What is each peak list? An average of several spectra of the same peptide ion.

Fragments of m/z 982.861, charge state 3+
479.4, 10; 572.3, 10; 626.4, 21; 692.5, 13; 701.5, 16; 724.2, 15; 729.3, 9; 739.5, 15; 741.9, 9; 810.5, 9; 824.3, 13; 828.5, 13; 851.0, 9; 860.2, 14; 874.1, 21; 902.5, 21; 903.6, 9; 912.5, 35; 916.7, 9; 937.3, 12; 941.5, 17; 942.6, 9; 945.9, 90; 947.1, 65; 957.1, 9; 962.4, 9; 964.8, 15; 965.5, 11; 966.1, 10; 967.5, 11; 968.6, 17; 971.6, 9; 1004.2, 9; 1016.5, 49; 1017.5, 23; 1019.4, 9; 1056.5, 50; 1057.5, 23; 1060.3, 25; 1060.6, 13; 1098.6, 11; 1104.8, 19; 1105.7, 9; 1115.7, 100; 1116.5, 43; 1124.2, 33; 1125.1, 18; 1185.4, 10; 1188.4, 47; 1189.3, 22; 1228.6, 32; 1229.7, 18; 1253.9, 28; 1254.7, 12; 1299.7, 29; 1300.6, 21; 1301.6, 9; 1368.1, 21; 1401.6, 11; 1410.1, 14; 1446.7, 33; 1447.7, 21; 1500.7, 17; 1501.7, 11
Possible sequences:
1) IVDLMKQLDEDTVFALVNYIFFKGK [secure]
Formula: C139H216N30O38S; From protein: Alpha-1-antiproteinase (Serpina1, P17475); Species: Rattus norvegicus; Stretches of unproven order: I1-V2, E10-T12, F22-K25
Annotated peaks: 1115.7 -> y9; 945.9 -> y16²⁺; 1056.5 -> b9; 1016.5 -> y8; 1188.4 -> y20²⁺; 1116.5 -> y9+i; 912.5 -> y23³⁺; 1124.2 -> y19²⁺; 1446.7 -> y12; 1228.6 -> y10; 1299.7 -> y11; 1253.9 -> y21²⁺; 1060.3 -> y18²⁺; 1057.5 -> b9+i; 1017.5 -> y8+i; 874.1 -> y22³⁺; 902.5 -> y7; 626.4 -> y5; 1447.7 -> y12+i; 1104.8 -> b19²⁺; 1229.7 -> y10+i; 1500.7 -> b13; 941.5 -> b8; 701.5 -> b12²⁺; 739.5 -> y6; 724.2 -> y12²⁺; 860.2 -> b15²⁺; 692.5 -> b12-H2O²⁺; 824.3 -> b14²⁺ or y14²⁺; 828.5 -> b7; 1401.6 -> b12; 1501.7 -> b13+i; 1098.6 -> y9-NH3; 479.4 -> y4; 572.3 -> b5; 966.1 -> b17²⁺; 810.5 -> b7-H2O; 903.6 -> y7+i; 957.1 -> b17-H2O²⁺; 741.9 -> b13-H2O²⁺; 851.0 -> b15-H2O²⁺; 916.7 -> b16²⁺; 942.6 -> b8+i

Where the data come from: Organism(s): Rattus norvegicus. Ion dissociation was performed by CID. Low-resolution MS/MS; allow 0.5 m/z on fragment masses.